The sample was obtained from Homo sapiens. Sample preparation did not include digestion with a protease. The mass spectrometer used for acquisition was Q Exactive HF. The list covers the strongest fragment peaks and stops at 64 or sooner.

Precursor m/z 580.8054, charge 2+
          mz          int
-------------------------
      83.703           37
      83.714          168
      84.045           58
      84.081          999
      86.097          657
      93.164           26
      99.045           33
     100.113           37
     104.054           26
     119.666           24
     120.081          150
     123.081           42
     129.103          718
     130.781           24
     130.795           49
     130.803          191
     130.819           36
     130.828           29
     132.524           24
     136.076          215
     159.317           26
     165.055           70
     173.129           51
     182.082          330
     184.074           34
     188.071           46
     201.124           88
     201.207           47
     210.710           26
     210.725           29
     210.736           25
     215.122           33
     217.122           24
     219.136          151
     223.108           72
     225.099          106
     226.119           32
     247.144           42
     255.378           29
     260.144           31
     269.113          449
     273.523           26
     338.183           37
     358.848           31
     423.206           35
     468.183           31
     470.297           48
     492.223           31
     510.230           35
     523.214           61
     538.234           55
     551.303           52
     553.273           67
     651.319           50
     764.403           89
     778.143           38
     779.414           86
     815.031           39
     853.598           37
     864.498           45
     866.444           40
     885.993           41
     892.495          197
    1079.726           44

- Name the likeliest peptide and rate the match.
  {"KYMKDLISY": "99%"}

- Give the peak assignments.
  {"immonium K-NH3": 84.081, "immonium L/I": 86.097, "immonium M": 104.054, "immonium Y": 136.076, "y1": 182.082, "y2": 269.113, "b3": 423.206, "int KDLI": 470.297, "int YMKD": 538.234, "b4": 551.303, "b6": 779.414, "a7": 864.498, "b7": 892.495}

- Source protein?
  Rho GTPase-activating protein 45 (ARHGAP45, Q92619), residues 294 to 302.

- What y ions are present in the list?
  y1 and y2.